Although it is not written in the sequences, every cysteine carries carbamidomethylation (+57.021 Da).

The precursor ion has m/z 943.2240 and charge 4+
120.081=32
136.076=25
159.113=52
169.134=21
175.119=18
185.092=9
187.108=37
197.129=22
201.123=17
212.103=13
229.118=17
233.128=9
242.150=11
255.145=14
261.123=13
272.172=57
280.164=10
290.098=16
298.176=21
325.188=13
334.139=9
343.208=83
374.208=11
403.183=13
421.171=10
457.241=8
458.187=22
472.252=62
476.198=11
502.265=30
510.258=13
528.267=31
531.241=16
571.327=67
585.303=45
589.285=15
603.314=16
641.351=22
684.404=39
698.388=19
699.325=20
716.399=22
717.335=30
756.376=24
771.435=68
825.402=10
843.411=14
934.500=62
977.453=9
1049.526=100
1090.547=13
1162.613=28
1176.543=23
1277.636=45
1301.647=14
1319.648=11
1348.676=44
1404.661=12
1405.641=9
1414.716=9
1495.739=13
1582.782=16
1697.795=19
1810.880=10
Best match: SVSSDLQPYLQTLPVTTEIDSFADIDYSLVEAPR (99%)
Modifications: none; Elemental formula: C168H261N39O59; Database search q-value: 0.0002; Protein's organism: Homo sapiens; Residues the ladder does not order: S1-V2, S3-D5, P8-Y9, Q11-T12, L13-E18
Labelled peaks: {"120.081": "imm(F)", "136.076": "imm(Y)", "159.113": "a(2)", "169.134": "internal-PV-CO", "175.119": "y(1)", "187.108": "b(2)", "197.129": "internal-PV", "201.123": "internal-VT", "229.118": "internal-DL", "233.128": "internal-PY-CO", "242.150": "internal-LQ", "255.145": "y(2)-NH3", "261.123": "internal-PY", "272.172": "y(2)", "280.164": "internal-PVT-H2O", "290.098": "internal-SSD", "298.176": "internal-PVT", "334.139": "internal-FAD", "343.208": "y(3)", "374.208": "internal-PYL", "403.183": "internal-SSDL", "421.171": "internal-DSFA", "458.187": "b(5)-H2O", "472.252": "y(4)", "476.198": "b(5)", "502.265": "internal-LQPY", "528.267": "internal-PVTTE", "571.327": "y(5)", "589.285": "b(6)", "603.314": "internal-PYLQT", "641.351": "internal-PVTTEI", "684.404": "y(6)", "699.325": "b(7)-H2O", "716.399": "internal-PYLQTL", "717.335": "b(7)", "771.435": "y(7)", "934.500": "y(8)", "977.453": "b(9)", "1049.526": "y(9)", "1090.547": "b(10)", "1162.613": "y(10)", "1277.636": "y(11)", "1301.647": "b(12)-H2O", "1319.648": "b(12)", "1348.676": "y(12)", "1414.716": "b(13)-H2O", "1495.739": "y(13)", "1582.782": "y(14)", "1697.795": "y(15)", "1810.880": "y(16)"}

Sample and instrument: The biological source of the sample is Homo sapiens. Experimental condition: material: serum; clinical group: HLA-conferred type 1 diabetes risk; time: time of delivery. Digested with trypsin. The mass spectrometer used was Q Exactive HF, with HCD as the fragmentation method.